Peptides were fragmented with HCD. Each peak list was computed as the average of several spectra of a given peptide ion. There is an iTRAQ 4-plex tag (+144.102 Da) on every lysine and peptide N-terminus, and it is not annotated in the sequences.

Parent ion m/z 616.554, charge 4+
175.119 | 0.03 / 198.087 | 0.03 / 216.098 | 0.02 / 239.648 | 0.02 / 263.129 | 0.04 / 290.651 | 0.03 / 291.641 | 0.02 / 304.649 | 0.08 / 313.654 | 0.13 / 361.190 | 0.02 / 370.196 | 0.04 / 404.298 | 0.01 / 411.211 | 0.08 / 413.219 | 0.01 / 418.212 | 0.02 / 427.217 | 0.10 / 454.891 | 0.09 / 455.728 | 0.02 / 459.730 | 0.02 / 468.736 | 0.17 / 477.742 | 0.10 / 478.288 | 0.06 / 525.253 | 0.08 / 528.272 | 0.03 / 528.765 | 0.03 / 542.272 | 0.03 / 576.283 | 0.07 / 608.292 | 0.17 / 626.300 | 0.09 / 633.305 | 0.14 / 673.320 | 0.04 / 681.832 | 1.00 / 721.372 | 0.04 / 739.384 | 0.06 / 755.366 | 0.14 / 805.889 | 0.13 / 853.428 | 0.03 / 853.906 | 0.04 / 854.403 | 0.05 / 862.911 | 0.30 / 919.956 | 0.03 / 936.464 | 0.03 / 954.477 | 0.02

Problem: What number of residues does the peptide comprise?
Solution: The peptide is 19 residues long.

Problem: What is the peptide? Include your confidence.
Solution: EHNTLNTFPNMALNEDFRR
Reliability: near certain, 99%
Runners-up: none

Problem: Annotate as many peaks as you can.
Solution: y11++ at 681.832, y14++ at 862.911, b7-H2O++ at 468.736, b4-H2O at 608.292, y10++ at 633.305, y12++ at 755.366, b4++ at 313.654, y13++ at 805.889, b7++ at 477.742, b6++ at 427.217, y11+++ at 454.891, b4 at 626.300, b4-H2O++ at 304.649, b2 at 411.211, b3 at 525.253, y9++ at 576.283, y3 at 478.288, b5 at 739.384, y14-NH3++ at 854.403, y11-NH3++ at 673.320, b5++ at 370.196, b3++ at 263.129, b5-H2O at 721.372, y14-H2O++ at 853.906, b6 at 853.428, internal NT-H2O at 198.087, b8-H2O++ at 542.272, b7-H2O at 936.464, y1 at 175.119, b5-H2O++ at 361.190, y3++ at 239.648, b7 at 954.477, internal NT at 216.098, b6-H2O++ at 418.212

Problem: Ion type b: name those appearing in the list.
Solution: b2, b3, b4, b5, b6 and b7.